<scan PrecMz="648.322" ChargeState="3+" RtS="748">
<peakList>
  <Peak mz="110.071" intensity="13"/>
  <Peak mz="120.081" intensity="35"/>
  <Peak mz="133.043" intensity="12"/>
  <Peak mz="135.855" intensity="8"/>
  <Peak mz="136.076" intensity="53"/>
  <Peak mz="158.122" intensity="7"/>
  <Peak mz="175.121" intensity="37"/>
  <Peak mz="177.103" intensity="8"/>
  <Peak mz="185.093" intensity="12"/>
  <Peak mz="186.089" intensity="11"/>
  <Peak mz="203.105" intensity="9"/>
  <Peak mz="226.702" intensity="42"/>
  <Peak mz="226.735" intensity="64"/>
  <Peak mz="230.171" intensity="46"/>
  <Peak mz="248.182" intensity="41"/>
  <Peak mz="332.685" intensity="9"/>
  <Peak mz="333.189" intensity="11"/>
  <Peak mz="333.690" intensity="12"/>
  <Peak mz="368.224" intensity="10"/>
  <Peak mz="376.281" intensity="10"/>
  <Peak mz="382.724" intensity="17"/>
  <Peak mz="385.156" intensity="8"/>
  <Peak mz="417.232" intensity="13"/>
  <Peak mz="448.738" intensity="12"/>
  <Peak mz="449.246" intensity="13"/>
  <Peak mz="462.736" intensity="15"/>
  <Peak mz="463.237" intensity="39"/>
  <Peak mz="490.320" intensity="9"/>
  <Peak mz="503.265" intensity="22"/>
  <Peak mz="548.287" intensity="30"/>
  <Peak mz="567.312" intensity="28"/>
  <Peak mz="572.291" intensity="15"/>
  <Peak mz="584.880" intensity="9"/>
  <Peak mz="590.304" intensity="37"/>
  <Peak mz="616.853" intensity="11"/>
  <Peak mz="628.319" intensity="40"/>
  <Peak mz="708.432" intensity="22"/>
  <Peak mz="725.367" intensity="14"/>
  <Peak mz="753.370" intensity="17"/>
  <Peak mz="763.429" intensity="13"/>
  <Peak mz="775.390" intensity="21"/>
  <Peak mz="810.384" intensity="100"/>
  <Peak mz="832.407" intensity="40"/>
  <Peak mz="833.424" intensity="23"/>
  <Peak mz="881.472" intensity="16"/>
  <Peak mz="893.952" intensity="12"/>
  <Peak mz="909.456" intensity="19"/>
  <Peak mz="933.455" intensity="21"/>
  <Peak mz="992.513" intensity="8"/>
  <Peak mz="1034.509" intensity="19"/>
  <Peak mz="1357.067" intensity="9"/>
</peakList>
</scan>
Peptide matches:
- (tmt)-GTDSYGVTTGFGATSHR	0.90
Mods: a TMT 6/10/11-plex tag on the N-terminus
Monoisotopic mass: 1941.9384 Da
Explained intensity: 55%
Bond coverage: 10 of 16
Neutral mass: 1941.944 Da
Peak labels: 110.071 Imm-H, 120.081 Imm-F, 136.076 Imm-Y, 175.121 y1, 185.093 TT-18 internal, 203.105 TT internal, 230.171 tag ion, 503.265 b3, 572.291 b4-18, 590.304 b4, 628.319 y6, 725.367 a5, 753.370 b5, 775.390 y7, 810.384 b6, 832.407 y8, 833.424 y8 isotope, 881.472 a7, 909.456 b7, 933.455 y9, 992.513 b8-18, 1034.509 y10

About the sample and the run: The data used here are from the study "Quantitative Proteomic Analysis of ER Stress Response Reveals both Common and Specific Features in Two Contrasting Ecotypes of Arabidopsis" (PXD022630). The sample originates from Arabidopsis thaliana. Experimental condition: material: whole seedlings. The proteins had been digested by trypsin. Instrument = Q Exactive; fragmentation = HCD.